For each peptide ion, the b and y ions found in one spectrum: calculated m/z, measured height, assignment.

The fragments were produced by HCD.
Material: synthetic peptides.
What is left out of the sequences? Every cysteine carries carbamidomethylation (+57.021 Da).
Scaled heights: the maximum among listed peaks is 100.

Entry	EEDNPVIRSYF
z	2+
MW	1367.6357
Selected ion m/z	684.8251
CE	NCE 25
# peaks
1) 166.086	17 y(1)
2) 259.092	11 b(2)
3) 329.150	8 y(2)
4) 374.119	5 b(3)
5) 416.182	3 y(3)
6) 441.248	24 y(7)++
7) 477.238	1 b(8)++
8) 488.162	11 b(4)
9) 498.269	4 y(8)++
10) 520.754	4 b(9)++
11) 572.283	54 y(4)
12) 585.215	3 b(5)
13) 602.286	4 b(10)++
14) 784.435	15 y(6)
15) 797.368	5 b(7)
16) 881.488	100 y(7)
17) 953.469	6 b(8)
18) 995.531	15 y(8)
19) 1040.501	8 b(9)
20) 1110.558	22 y(9)
21) 1203.564	7 b(10)
//

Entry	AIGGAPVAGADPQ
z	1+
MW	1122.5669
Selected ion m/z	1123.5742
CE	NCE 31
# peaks
1) 147.076	8 y(1)
2) 244.129	100 y(2)
3) 299.171	8 b(4)
4) 359.156	21 y(3)
5) 370.208	23 b(5)
6) 467.261	16 b(6)
7) 487.215	7 y(5)
8) 558.252	26 y(6)
9) 566.330	29 b(7)
10) 637.367	22 b(8)
11) 694.388	13 b(9)
12) 754.373	58 y(8)
13) 765.425	14 b(10)
14) 880.452	28 b(11)
//

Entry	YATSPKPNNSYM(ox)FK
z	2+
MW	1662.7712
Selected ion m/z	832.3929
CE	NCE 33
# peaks
1) 147.113	34 y(1)
2) 235.108	77 b(2)
3) 294.181	57 y(2)
4) 336.155	34 b(3)
5) 423.187	7 b(4)
6) 441.217	27 y(3)
7) 487.241	2 b(9)++
8) 508.729	14 y(8)++
9) 530.757	11 b(10)++
10) 572.776	9 y(9)++
11) 604.280	9 y(4)
12) 621.303	39 y(10)++
13) 648.335	9 b(6)
14) 664.819	20 y(11)++
15) 685.806	2 b(12)++
16) 691.312	9 y(5)
17) 715.343	25 y(12)++
18) 750.861	14 y(13)++
19) 805.355	7 y(6)
20) 859.431	5 b(8)
21) 919.398	7 y(7)
22) 973.474	7 b(9)
23) 1016.451	100 y(8)
24) 1060.506	18 b(10)
25) 1144.546	9 y(9)
26) 1223.569	18 b(11)
27) 1241.598	43 y(10)
28) 1328.630	11 y(11)
29) 1370.604	7 b(12)
30) 1429.678	7 y(12)
31) 1517.673	2 b(13)
//

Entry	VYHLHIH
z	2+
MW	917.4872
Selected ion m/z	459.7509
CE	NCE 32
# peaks
1) 156.077	100 y(1)
2) 269.161	26 y(2)
3) 328.685	48 y(5)++
4) 400.198	34 b(3)
5) 406.220	24 y(3)
6) 410.217	24 y(6)++
7) 513.282	11 b(4)
8) 519.304	27 y(4)
9) 650.341	12 b(5)
10) 656.363	25 y(5)
11) 763.425	4 b(6)
12) 819.426	7 y(6)
//

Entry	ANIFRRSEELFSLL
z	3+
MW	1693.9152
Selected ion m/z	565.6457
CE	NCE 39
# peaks
1) 132.102	79 y(1)
2) 186.087	14 b(2)
3) 245.186	12 y(2)
4) 299.171	4 b(3)
5) 379.725	4 b(6)++
6) 423.241	2 b(7)++
7) 487.762	19 b(8)++
8) 552.283	79 b(9)++
9) 602.341	2 b(5)
10) 608.825	48 b(10)++
11) 682.359	58 b(11)++
12) 725.875	100 b(12)++
13) 782.418	10 b(13)++
//

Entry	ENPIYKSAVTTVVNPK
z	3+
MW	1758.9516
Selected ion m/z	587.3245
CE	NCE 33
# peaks
1) 147.113	100 y(1)
2) 244.093	35 b(2)
3) 244.166	75 y(2)
4) 358.208	34 y(3)
5) 457.277	42 y(4)
6) 556.345	38 y(5)
7) 572.340	11 y(11)++
8) 653.872	16 y(12)++
9) 657.393	40 y(6)
10) 710.414	10 y(13)++
11) 758.441	53 y(7)
12) 758.940	36 y(14)++
13) 857.509	16 y(8)
14) 1015.578	25 y(10)
15) 1143.673	7 y(11)
//

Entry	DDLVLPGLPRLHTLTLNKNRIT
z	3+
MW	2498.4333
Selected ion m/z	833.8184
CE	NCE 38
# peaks
1) 120.066	3 y(1)
2) 231.061	26 b(2)
3) 344.145	100 b(3)
4) 389.251	3 y(3)
5) 443.214	23 b(4)
6) 503.294	2 y(4)
7) 631.389	3 y(5)
8) 745.432	7 y(6)
9) 770.946	2 b(14)++
10) 821.470	3 b(15)++
11) 839.000	8 y(14)++
12) 858.516	3 y(7)
13) 895.542	2 y(15)++
14) 924.052	8 y(16)++
15) 959.563	9 y(8)
16) 972.579	95 y(17)++
17) 1029.121	31 y(18)++
18) 1072.647	4 y(9)
19) 1078.655	7 y(19)++
20) 1173.695	4 y(10)
21) 1310.754	2 y(11)
//

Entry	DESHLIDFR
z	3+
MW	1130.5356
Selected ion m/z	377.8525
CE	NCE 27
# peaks
1) 175.119	9 y(1)
2) 235.088	1 b(4)++
3) 245.077	5 b(2)
4) 322.187	100 y(2)
5) 400.724	18 y(6)++
6) 437.214	33 y(3)
7) 444.240	20 y(7)++
8) 469.168	9 b(4)
9) 508.762	14 y(8)++
10) 550.298	25 y(4)
11) 582.252	7 b(5)
12) 663.382	34 y(5)
13) 695.336	5 b(6)
14) 800.441	1 y(6)
//

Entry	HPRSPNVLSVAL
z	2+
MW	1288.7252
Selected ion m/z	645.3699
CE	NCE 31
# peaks
1) 132.102	28 y(1)
2) 203.139	25 y(2)
3) 235.119	13 b(2)
4) 394.712	54 b(7)++
5) 451.254	54 b(8)++
6) 494.770	100 b(9)++
7) 544.304	34 b(10)++
8) 579.823	38 b(11)++
9) 788.416	16 b(7)
10) 901.500	14 b(8)
11) 988.532	25 b(9)
12) 1087.601	12 b(10)
13) 1152.674	17 y(11)
//

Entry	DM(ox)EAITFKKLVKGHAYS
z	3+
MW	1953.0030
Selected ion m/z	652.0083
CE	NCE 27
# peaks
1) 106.050	12 y(1)
2) 263.070	53 b(2)
3) 269.113	18 y(2)
4) 392.112	24 b(3)
5) 463.149	18 b(4)
6) 501.790	6 y(9)++
7) 597.315	6 b(10)++
8) 639.372	6 y(11)++
9) 662.326	12 y(6)
10) 689.896	35 y(12)++
11) 746.438	47 y(13)++
12) 761.394	12 y(7)
13) 781.956	47 y(14)++
14) 807.937	6 b(14)++
15) 843.456	18 b(15)++
16) 846.478	100 y(15)++
17) 874.478	12 y(8)
//

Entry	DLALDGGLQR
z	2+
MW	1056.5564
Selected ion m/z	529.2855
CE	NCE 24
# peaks
1) 175.119	4 y(1)
2) 229.118	71 b(2)
3) 300.155	89 b(3)
4) 303.178	3 y(2)
5) 379.711	4 y(7)++
6) 413.239	13 b(4)
7) 415.230	14 y(8)++
8) 416.262	2 y(3)
9) 471.772	1 y(9)++
10) 473.283	7 y(4)
11) 528.266	5 b(5)
12) 530.305	38 y(5)
13) 645.331	100 y(6)
14) 758.416	68 y(7)
15) 829.453	72 y(8)
//

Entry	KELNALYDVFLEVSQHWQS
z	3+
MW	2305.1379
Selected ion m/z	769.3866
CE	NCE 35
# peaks
1) 106.050	21 y(1)
2) 234.108	17 y(2)
3) 258.145	6 b(2)
4) 371.229	11 b(3)
5) 420.188	8 y(3)
6) 474.245	22 b(8)++
7) 485.272	5 b(4)
8) 523.779	17 b(9)++
9) 556.309	28 b(5)
10) 557.247	39 y(4)
11) 597.314	7 b(10)++
12) 669.393	46 b(6)
13) 685.305	8 y(5)
14) 772.337	48 y(6)
15) 832.456	20 b(7)
16) 871.406	33 y(7)
17) 947.483	100 b(8)
18) 1000.448	33 y(8)
19) 1046.552	91 b(9)
20) 1113.532	17 y(9)
21) 1193.620	59 b(10)
//